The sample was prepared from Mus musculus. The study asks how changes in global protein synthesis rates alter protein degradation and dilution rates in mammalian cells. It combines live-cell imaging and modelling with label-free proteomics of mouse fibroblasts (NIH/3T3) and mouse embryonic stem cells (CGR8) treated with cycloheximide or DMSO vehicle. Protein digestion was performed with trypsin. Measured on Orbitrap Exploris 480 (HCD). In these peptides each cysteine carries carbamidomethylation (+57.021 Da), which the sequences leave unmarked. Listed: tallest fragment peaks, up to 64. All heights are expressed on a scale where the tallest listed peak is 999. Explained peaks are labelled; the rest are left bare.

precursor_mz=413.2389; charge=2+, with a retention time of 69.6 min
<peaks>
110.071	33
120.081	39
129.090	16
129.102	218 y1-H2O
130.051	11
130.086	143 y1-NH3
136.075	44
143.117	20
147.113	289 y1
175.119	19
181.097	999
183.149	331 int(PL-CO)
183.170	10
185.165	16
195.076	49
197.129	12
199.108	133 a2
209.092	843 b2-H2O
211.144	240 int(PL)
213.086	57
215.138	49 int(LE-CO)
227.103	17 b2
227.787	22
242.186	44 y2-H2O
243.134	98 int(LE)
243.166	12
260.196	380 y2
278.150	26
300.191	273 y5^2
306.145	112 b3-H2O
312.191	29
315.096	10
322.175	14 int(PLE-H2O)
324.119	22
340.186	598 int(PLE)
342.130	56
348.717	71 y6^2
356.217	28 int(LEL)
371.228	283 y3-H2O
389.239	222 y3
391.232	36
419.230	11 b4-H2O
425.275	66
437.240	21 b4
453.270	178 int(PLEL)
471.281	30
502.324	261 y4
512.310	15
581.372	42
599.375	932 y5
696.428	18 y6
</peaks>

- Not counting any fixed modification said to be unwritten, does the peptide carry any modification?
  No modifications to list.

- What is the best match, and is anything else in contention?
  EPPLELK
Match confidence: 99%

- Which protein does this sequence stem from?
  Actin-related protein 2/3 complex subunit 2 (Arpc2, Q9CVB6), residues 204 to 210.

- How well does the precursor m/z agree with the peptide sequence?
  The m/z calculates to 413.2395, so the error is -1.4 ppm.

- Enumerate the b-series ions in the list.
  b2 and b4.

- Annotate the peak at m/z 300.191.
  The identity of the m/z 300.191 peak is y5^2: the last 5 residues (PLELK), charge 2+.